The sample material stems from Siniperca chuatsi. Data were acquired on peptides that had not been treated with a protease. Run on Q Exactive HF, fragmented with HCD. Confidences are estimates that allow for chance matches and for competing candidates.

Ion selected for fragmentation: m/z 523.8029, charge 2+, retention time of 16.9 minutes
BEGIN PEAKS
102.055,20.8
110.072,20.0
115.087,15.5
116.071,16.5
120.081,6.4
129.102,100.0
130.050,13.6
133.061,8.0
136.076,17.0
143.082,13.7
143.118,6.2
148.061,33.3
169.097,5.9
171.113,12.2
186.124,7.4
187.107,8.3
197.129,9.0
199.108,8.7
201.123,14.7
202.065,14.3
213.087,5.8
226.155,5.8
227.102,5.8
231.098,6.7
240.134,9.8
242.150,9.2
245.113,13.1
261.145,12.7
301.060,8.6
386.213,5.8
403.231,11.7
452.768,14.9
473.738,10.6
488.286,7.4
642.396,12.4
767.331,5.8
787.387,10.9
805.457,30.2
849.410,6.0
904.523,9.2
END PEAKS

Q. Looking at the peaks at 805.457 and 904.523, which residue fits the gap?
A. The match is valine (V): gap 99.066, residue mass 99.068.

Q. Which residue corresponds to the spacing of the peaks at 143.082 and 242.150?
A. The observed gap, 99.068, agrees with the residue mass of valine (V), 99.068.

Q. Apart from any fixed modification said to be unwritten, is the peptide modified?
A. None to report.

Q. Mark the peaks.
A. 148.061 is y1, 245.113 is y2, 642.396 is y5, 805.457 is y6, 403.231 is y6^2, 904.523 is y7, 452.768 is y7^2, 488.286 is y8^2, 143.082 is b2, 242.150 is b3, 130.050 is y1-H2O, 227.102 is y2-H2O, 115.087 is a2, 102.055 is immonium E, 136.076 is immonium Y

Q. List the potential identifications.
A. {"AAVYLRKPE": 0.99}

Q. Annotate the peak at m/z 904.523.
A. The ion observed at m/z 904.523 is y7. It represents the last 7 residues (VYLRKPE), charge 1+.